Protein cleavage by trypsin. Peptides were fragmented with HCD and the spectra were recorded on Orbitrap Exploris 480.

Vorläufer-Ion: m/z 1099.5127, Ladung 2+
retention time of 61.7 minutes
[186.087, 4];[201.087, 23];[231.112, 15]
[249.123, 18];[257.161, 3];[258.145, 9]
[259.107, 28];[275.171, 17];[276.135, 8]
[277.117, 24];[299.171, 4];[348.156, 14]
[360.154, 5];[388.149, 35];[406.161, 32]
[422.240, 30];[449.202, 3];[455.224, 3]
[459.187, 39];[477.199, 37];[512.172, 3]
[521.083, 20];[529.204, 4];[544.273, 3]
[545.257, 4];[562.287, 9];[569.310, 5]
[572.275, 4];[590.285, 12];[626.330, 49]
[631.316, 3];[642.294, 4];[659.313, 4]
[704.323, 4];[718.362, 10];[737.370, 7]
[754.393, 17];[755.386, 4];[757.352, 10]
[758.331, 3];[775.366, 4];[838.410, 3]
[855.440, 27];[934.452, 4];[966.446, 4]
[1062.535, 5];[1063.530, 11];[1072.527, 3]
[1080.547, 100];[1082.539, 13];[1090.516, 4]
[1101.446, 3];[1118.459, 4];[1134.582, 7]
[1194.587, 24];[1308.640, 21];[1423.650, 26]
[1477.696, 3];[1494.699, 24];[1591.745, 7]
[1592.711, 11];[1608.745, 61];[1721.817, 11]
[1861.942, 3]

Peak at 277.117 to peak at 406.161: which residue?
Observed difference: 129.044. Matching residue: glutamate (E). Residue mass: 129.043.

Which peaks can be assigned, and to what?
y(2) +QK: 275.171
y(3) +F: 422.240
y(4) +F: 569.310
y(5) +G: 626.330
y(6) +Q: 754.393
y(7) +T: 855.440
y(9) +PQ: 1080.547
y(10) +N: 1194.587
y(11) +N: 1308.640
y(12) +D: 1423.650
y(13) +A: 1494.699
y(14) +N: 1608.745
y(15) +I: 1721.817
b(2) +EF: 277.117
b(3) +E: 406.161
b(4) +A: 477.199
b(5) +I: 590.285
b(6) +N: 704.323
b(7) +A: 775.366
b(10) +DNN: 1118.459
y(2)-H2O: 257.161
y(2)-NH3: 258.145
y(6)-NH3: 737.370
y(7)-NH3: 838.410
y(9)-H2O: 1062.535
y(9)-NH3: 1063.530
y(13)-NH3: 1477.696
b(2)-H2O: 259.107
b(3)-H2O: 388.149
b(4)-H2O: 459.187
b(5)-H2O: 572.275
b(7)-H2O: 757.352
b(7)-NH3: 758.331
b(10)-NH3: 1101.446
a(2): 249.123
a(4): 449.202
a(5): 562.287
precursor-H2O(2+): 1090.516
internal NA: 186.087
internal EA: 201.087
internal FQ: 276.135
internal AIN: 299.171
internal FEA: 348.156
internal PQTQ: 455.224
internal PQTQGF: 659.313

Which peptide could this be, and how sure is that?
EFEAINADNNPQTQGFFQK [99%]

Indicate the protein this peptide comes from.
Chaperone protein DnaJ (dnaJ, A1B4F0), residues 356 to 374.

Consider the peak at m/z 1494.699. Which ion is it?
Ion y(13) is the peak at m/z 1494.699: the last 13 residues (ADNNPQTQGFFQK), charge 1+.